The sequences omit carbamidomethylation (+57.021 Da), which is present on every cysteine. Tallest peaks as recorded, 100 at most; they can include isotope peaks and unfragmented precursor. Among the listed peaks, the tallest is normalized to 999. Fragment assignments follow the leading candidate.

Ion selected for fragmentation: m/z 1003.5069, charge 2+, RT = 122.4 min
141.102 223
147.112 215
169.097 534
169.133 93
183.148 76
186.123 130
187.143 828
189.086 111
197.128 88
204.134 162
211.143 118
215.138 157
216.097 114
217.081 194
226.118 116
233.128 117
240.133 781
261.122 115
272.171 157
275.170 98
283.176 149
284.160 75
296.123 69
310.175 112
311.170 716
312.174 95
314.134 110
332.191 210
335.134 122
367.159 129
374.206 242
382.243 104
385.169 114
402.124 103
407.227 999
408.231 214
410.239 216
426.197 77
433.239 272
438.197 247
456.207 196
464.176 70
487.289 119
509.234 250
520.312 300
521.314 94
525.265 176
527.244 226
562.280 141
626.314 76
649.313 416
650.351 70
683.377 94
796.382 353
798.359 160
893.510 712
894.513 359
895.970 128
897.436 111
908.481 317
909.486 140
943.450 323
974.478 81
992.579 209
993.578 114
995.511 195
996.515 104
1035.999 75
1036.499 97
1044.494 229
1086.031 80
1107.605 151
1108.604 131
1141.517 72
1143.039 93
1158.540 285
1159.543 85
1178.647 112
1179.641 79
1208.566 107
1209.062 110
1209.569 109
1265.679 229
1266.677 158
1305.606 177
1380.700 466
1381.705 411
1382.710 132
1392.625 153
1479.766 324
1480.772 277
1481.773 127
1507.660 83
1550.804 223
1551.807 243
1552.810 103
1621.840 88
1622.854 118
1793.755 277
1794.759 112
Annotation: 147.112 y1, 310.175 y2, 407.227 y3, 520.312 y4, 683.377 y5, 893.510 y7, 992.579 y8, 1107.605 y9, 1178.647 y10, 1265.679 y11, 1380.700 y12, 1479.766 y13, 1550.804 y14, 1621.840 y15, 217.081 b2, 314.134 b3, 385.169 b4, 456.207 b5, 527.244 b6, 626.314 b7, 296.123 b3-H2O, 367.159 b4-H2O, 438.197 b5-H2O, 509.234 b6-H2O, 189.086 a2, 240.133 internal PAA, 311.170 internal PAAA, 374.206 internal PLY, 410.239 internal PAAAV, 487.289 internal PLYL, 525.265 internal PAAAVD, 312.174 internal PAAA isotope, 408.231 y3 isotope, 521.314 y4 isotope, 894.513 y7 isotope, 993.578 y8 isotope, 1108.604 y9 isotope, 1179.641 y10 isotope, 1266.677 y11 isotope, 1381.705 y12 isotope, 1382.710 y12 2nd isotope, 1480.772 y13 isotope, 1481.773 y13 2nd isotope, 1551.807 y14 isotope, 1552.810 y14 2nd isotope, 1622.854 y15 isotope
Top hit: SEPAAAVDSADVPLYLPYK
Estimated confidence: confident, 99%
Precursor mass error: -2.6 ppm; Intensity explained: 55%; Backbone bonds with an ion: 16 of 18; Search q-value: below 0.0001; From protein: Ribosome binding protein 1a (RRBP1, A0A671YV38); Taxon: Sparus aurata; Observed mass: 2004.999 Da

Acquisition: Sample source (organism): Sparus aurata. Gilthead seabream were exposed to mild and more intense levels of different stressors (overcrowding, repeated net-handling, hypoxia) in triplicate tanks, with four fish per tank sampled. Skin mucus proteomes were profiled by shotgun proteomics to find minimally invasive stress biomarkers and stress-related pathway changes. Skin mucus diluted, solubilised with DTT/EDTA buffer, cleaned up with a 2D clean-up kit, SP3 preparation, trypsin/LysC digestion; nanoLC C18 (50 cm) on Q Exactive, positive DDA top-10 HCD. Conditions of this sample: material: skin mucus; treatment: hypoxia. Protease: trypsin. The instrument in this experiment was Q Exactive.